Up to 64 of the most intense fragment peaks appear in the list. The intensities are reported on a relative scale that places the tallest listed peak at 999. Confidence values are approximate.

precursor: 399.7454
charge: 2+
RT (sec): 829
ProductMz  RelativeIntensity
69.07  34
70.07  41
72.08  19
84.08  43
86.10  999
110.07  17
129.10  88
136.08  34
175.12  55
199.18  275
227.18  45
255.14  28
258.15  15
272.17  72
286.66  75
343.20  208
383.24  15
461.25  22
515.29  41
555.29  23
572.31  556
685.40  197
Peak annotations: 175.12 y1 +R | 272.17 y2 +P | 515.29 y4 +DK | 258.15 y4 2+ | 572.31 y5 +G | 286.66 y5 2+ | 685.40 y6 +L | 343.20 y6 2+ | 227.18 b2 +IL | 255.14 y2-NH3 | 383.24 y3-NH3 | 555.29 y5-NH3 | 199.18 a2 | 70.07 immonium P | 84.08 immonium K-NH3 | 86.10 immonium L/I
ID: ILGDKPR
Chance of being right: 0.98
Mods: none | Chemical formula: C35H63N11O10 | Monoisotopic mass: 797.4759 Da | Matched intensity: 93% | Protein match: pyruvate carboxylase (MEDL_25754, A0A8S3RTJ0) | Protein positions: 1022-1028 | Precursor neutral mass: 797.476 Da | Stretches of unproven order: D4-K5

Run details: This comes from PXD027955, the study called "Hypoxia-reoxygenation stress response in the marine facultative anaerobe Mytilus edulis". Species of origin: Mytilus edulis. Recorded for this sample: material: digestive gland mitochondria; extract: phosphoprotein enrichment; treatment: hypoxia-reoxygenation (10 min anoxia, 15 min reoxygenation). Peptides were produced with trypsin as the protease. The mass spectrometer used for acquisition was Q Exactive.